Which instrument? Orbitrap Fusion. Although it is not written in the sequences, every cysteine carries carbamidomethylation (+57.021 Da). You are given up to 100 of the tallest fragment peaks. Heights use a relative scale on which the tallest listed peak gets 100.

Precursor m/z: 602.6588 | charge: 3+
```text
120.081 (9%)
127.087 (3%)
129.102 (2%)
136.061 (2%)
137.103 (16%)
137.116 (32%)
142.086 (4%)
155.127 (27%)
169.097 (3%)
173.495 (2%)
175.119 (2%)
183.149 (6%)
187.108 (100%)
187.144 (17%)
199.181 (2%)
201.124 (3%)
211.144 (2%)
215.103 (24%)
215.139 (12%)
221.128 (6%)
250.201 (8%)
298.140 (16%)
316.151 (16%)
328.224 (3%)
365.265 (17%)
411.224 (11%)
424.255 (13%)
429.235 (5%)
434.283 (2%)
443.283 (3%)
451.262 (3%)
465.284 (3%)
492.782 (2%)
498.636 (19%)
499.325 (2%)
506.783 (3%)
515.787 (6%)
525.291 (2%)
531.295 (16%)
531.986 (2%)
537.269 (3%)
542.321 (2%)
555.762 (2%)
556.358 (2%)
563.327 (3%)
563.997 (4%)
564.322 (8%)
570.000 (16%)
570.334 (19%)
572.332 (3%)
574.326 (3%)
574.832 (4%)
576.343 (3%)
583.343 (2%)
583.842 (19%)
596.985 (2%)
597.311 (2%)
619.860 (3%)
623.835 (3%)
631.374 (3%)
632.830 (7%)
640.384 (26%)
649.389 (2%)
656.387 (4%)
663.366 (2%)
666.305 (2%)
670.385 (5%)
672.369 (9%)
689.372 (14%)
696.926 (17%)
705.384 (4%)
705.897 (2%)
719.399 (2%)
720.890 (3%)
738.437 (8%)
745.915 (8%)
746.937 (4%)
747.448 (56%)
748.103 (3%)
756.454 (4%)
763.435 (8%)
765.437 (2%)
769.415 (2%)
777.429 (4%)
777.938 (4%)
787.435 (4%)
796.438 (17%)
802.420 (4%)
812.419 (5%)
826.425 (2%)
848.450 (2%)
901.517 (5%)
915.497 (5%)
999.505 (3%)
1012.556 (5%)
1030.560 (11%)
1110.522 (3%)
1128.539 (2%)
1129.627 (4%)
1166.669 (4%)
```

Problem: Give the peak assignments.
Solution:
137.116: y1-H2O
155.127: y1
183.149: int(PI-CO)
187.108: a2
187.144: int(TL-CO)
201.124: int(VT)
211.144: int(PI)
215.103: b2
215.139: int(TL)
250.201: y2-H2O
298.140: b3-H2O
316.151: b3
328.224: int(TLL)
365.265: y3
411.224: b4-H2O
429.235: b4
434.283: y4-H3PO4
451.262: y8-H3PO4++
515.787: y9-H3PO4++
531.295: y13+++
542.321: b5
564.322: y14+++
570.000: prec-H3PO4+++
570.334: prec-H3PO4+++ M+1
583.842: y10-H3PO4++
596.985: prec-NH3+++
597.311: prec-NH3+++ M+1
632.830: y10++
640.384: y11-H3PO4++
672.369: b12-H3PO4++
689.372: y11++
696.926: y12-H3PO4++
720.890: b13-H3PO4++
745.915: y12++
747.448: y13-H3PO4++
769.415: y6
787.435: y13-H2O++
796.438: y13++
826.425: b14++
901.517: y8-H3PO4
999.505: y8
1030.560: y9-H3PO4
1110.522: y9-H2O
1128.539: y9
1166.669: y10-H3PO4

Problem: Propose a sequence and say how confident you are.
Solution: DVTLLK[Label:13C(6)15N(2)]ETER[Label:13C(6)15N(4)]AS[Phospho]PIK[Label:13C(6)15N(2)]
Conf.: 98%